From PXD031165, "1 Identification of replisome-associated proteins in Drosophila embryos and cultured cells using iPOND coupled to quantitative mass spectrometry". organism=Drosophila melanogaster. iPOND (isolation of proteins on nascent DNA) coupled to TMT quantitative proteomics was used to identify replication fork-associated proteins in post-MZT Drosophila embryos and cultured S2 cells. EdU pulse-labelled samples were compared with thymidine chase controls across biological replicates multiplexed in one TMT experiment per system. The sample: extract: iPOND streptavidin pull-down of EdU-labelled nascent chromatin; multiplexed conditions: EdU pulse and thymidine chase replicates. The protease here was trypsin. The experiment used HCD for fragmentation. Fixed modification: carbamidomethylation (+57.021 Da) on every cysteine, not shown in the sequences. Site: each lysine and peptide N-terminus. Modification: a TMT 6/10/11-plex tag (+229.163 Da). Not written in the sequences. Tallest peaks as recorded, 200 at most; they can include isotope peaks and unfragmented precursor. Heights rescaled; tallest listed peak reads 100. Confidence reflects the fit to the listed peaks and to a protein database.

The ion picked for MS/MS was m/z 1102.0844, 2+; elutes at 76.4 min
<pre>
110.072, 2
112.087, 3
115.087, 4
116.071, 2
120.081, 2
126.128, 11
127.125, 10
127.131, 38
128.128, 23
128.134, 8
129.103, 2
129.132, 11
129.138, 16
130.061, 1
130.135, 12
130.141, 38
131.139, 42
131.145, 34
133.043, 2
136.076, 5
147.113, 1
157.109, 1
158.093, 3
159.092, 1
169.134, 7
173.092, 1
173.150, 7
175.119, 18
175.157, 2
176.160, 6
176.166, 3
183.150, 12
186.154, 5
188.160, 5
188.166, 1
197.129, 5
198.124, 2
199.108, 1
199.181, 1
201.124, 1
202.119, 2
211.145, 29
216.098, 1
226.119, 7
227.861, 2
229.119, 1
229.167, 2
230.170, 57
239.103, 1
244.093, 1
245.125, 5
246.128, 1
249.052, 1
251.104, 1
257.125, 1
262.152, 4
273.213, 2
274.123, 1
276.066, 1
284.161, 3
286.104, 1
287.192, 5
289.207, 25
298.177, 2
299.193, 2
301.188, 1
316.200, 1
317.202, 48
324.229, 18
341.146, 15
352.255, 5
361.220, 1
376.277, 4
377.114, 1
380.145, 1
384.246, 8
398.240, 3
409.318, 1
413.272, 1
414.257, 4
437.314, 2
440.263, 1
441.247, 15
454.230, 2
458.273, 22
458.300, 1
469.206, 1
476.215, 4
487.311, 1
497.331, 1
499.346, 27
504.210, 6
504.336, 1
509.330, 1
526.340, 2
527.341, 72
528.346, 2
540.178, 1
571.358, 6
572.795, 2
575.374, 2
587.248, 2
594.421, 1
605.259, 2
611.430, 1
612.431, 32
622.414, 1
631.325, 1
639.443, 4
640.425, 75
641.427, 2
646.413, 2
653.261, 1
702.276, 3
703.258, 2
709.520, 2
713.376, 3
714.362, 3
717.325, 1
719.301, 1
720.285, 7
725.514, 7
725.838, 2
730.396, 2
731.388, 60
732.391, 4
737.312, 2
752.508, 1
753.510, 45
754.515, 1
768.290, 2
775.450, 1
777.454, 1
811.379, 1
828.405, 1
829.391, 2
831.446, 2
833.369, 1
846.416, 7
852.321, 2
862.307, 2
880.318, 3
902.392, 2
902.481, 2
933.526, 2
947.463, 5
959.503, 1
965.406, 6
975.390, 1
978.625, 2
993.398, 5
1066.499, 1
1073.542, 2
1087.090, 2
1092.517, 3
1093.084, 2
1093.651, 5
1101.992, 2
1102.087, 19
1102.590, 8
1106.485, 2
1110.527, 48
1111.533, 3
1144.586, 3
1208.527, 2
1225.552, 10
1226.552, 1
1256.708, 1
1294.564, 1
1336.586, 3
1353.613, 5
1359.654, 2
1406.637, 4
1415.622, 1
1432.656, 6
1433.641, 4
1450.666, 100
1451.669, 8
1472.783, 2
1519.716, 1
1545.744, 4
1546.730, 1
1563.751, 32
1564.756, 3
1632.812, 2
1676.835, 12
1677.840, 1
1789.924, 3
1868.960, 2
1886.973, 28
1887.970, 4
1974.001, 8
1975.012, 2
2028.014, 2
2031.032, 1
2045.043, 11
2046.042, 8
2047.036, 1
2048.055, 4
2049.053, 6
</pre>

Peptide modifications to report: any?
The answer is no.

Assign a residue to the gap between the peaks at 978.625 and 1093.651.
Spacing 115.026 -> aspartate (D), residue mass 115.027.

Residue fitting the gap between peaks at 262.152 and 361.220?
A gap of 99.068 fits valine (V), residue mass 99.068.

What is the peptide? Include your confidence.
SPLILPQDYTDCLPVSR
Reliability: near certain, 99%

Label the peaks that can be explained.
112.087,imm R-NH3
126.128,reporter
127.125,reporter
127.131,reporter
128.128,reporter
128.134,reporter
129.132,reporter
129.138,reporter
130.135,reporter
130.141,reporter
131.139,reporter
131.145,reporter
133.043,imm C(cam)
136.076,imm Y
157.109,y_1-H2O
158.093,y_1-NH3
169.134,internal-PV-CO
175.119,y_1
183.150,internal-PL-CO
197.129,internal-PV
198.124,internal-PQ-CO
211.145,internal-PL
216.098,internal-QD-CO
226.119,internal-PQ
230.170,tag ion
244.093,internal-QD
245.125,y_2-NH3
246.128,internal-CL-CO
262.152,y_2
274.123,internal-CL
276.066,internal-DC
284.161,internal-PVS
289.207,a_1
317.202,b_1
324.229,internal-PLI
341.146,internal-PQD
361.220,y_3
377.114,internal-TDC
380.145,internal-DYT
414.257,b_2
437.314,internal-PLIL
440.263,y_4-H2O
441.247,y_4-NH3
454.230,internal-LPQD
458.273,y_4
499.346,a_3
504.210,internal-PQDY
509.330,b_3-H2O
527.341,b_3
528.346,b_3 13C
540.178,internal-YTDC
571.358,y_5
605.259,internal-PQDYT
612.431,a_4
622.414,b_4-H2O
640.425,b_4
641.427,b_4 13C
713.376,y_6-H2O
714.362,y_6-NH3
717.325,y_12-NH3 2+
720.285,internal-PQDYTD
725.514,a_5
725.838,y_12 2+
731.388,y_6
732.391,y_6 13C
753.510,b_5
754.515,b_5 13C
828.405,y_7-H2O
829.391,y_7-NH3
846.416,y_7
947.463,y_8
978.625,b_7
1092.517,y_9-H2O
1093.084,precursor-H2O 2+
1093.651,b_8
1102.087,precursor 2+
1102.590,precursor 2+ 13C
1110.527,y_9
1111.533,y_9 13C
1208.527,y_10-NH3
1225.552,y_10
1226.552,y_10 13C
1256.708,b_9
1336.586,y_11-NH3
1353.613,y_11
1432.656,y_12-H2O
1433.641,y_12-NH3
1450.666,y_12
1451.669,y_12 13C
1472.783,b_11
1545.744,y_13-H2O
1563.751,y_13
1564.756,y_13 13C
1632.812,b_12
1676.835,y_14
1677.840,y_14 13C
1789.924,y_15
1868.960,y_16-H2O
1886.973,y_16
1887.970,y_16 13C

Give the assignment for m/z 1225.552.
The ion at m/z 1225.552 is y_10, corresponding to the last 10 residues (DYTDCLPVSR), charge 1+.

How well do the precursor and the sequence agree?
Calc. m/z 1102.0851, error -0.7 ppm.